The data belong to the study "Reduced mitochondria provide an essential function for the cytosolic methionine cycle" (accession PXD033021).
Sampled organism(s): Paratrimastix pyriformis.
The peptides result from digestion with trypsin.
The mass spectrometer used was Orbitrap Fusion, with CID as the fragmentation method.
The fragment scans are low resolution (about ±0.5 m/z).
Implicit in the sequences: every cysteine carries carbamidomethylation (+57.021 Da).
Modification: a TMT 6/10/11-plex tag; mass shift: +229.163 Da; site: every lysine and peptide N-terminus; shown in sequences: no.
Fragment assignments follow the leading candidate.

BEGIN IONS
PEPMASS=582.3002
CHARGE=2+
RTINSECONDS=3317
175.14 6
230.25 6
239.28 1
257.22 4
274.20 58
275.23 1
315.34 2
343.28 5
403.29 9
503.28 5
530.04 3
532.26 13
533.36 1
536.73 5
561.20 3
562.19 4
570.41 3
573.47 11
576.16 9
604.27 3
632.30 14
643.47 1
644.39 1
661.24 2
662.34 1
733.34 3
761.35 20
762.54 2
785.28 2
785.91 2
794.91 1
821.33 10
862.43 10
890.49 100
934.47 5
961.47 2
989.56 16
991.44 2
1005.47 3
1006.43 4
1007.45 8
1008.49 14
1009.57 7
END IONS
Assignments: 175.14 = y1, 274.20 = y2, 403.29 = y3, 532.26 = y4, 821.33 = y6, 343.28 = b1, 503.28 = b2, 632.30 = b3, 761.35 = b4, 890.49 = b5, 989.56 = b6, 257.22 = y2-NH3, 315.34 = a1, 604.27 = a3, 733.34 = a4, 862.43 = a5, 573.47 = prec-H2O 2+, 533.36 = y4 isotope, 762.54 = b4 isotope
Candidates: {"LCEEEVR": "99%"}
Mods: only the fixed ones
Molecular formula: C45[13C]4H83N12[15N]O17S
Backbone bonds with an ion: 6 of 6
Protein: Uridine kinase (PAPYR_9417, A0ABQ8UFN3)
Location: 144-150
Taxon: Paratrimastix pyriformis
Residues the ladder does not order: none